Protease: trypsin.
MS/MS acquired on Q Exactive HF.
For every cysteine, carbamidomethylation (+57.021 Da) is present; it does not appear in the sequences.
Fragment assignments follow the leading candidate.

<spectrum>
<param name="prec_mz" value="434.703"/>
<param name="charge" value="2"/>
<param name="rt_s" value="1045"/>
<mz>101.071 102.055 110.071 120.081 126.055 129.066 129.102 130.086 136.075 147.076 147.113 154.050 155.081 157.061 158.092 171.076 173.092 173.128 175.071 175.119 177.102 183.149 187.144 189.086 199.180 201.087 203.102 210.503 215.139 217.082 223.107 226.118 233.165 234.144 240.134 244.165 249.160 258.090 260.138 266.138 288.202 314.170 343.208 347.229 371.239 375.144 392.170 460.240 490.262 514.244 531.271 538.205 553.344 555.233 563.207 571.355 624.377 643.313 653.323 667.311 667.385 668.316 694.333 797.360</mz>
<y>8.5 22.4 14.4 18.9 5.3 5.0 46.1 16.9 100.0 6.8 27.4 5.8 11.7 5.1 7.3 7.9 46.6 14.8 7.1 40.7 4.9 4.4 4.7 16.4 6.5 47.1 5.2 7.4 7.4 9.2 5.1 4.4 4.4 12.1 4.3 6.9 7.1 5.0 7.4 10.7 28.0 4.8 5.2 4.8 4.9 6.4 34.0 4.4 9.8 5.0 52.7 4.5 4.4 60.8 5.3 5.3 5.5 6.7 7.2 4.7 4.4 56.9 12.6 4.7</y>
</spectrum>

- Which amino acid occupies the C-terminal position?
  Arginine, written R.

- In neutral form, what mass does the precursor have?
  867.391 Da, the result of (m/z minus 1.00728) times 2.

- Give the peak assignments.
  y1 175.119, y3 392.170, y4 555.233, y5 668.316, y6 797.360, b2 201.087, b3 314.170, y1-NH3 158.092, y3-NH3 375.144, y4-NH3 538.205, a2 173.092, imm E 102.055, imm Y 136.075

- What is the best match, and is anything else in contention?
  AELYGCR
Confidence: very strong
Could also be: none in contention

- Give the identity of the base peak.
  m/z 136.075, ion imm Y, the immonium ion of tyrosine.

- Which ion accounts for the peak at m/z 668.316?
  Peak at m/z 668.316, assigned y5: the last 5 residues (LYGCR), charge 1+.